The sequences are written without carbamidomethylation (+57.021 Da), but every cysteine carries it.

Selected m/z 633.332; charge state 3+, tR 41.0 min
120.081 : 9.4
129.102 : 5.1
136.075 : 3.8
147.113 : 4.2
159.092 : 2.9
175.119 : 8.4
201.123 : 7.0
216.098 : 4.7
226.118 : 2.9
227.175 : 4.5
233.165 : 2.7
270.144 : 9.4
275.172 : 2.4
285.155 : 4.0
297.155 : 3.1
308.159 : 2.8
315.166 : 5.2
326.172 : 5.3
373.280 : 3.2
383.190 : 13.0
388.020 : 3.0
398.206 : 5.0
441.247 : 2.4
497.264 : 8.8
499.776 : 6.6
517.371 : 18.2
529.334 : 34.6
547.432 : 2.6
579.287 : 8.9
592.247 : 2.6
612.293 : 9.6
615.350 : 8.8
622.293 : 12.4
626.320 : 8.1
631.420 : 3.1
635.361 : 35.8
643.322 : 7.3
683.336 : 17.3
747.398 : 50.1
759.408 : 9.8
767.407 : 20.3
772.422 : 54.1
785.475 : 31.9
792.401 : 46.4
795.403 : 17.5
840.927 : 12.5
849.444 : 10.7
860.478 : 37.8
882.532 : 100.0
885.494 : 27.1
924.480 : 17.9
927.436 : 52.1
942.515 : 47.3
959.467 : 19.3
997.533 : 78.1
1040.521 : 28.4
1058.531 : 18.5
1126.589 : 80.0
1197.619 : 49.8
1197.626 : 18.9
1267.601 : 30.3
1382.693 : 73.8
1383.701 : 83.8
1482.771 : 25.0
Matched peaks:
175.119: y1 +R
747.398: y6
860.478: y7 +L
997.533: y8 +H
1126.589: y9 +E
1197.619: y10 +A
1383.701: y11 +W
1482.771: y12 +V
792.401: y13^2+ +T
849.444: y14^2+ +N
201.123: b2 +SL
315.166: b3 +N
840.927: y14-NH3^2+
297.155: b3-H2O
398.206: b4-H2O
159.092: imm(W)
Putative IDs:
1) SLNTVWAEHLSEEVKR | 0.99
Formula: C83H132N24O27
Share of listed intensity explained: 38%
Observed mass: 1896.974 Da
Order taken from the database: S1-L2, S11-K15

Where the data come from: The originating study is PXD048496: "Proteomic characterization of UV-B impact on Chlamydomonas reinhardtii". The biological source of the sample is Chlamydomonas reinhardtii. Sample details: material: cells, membrane-enriched pellet; treatment: control (UV-B blocked); time: 16 h; medium: High Salt Medium. Enzymatic digestion was performed using trypsin. The measurements were made on Q Exactive HF.